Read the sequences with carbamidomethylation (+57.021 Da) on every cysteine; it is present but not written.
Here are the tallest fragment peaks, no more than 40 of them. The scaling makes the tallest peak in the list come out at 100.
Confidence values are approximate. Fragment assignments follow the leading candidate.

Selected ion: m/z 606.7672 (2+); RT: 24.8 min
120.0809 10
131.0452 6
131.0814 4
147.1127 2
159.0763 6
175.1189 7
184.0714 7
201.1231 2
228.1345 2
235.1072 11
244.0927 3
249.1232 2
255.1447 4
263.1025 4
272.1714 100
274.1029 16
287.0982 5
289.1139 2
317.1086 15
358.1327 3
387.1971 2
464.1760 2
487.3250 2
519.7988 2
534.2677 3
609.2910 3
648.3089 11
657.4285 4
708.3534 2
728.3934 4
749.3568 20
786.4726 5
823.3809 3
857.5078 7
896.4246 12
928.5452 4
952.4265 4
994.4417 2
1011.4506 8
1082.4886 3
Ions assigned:
175.1189 → y1
272.1714 → y2
387.1971 → y3
534.2677 → y4
648.3089 → y5
749.3568 → y6
896.4246 → y7
1011.4506 → y8
1082.4886 → y9
131.0452 → b1
317.1086 → b3
464.1760 → b4
255.1447 → y2-NH3
184.0714 → b2-H2O
289.1139 → a3
235.1072 → internal DF-CO
249.1232 → internal FT
263.1025 → internal DF
120.0809 → imm(F)
Leading candidate: [Carbamyl]-SADFTNFDPR (very high, 99%)
Mods: carbamylation on the N-terminus
Formula: C52H73N15O19
Mass error: -0.7 ppm
Cleavages seen: 9 of 9
Observed mass: 1211.520 Da

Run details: The sample was taken from Homo sapiens. Recorded for this sample: run type: fraction series; strain: HEK293; material: cells; fraction: 03. Digestion was done with trypsin. The fragments were produced by HCD.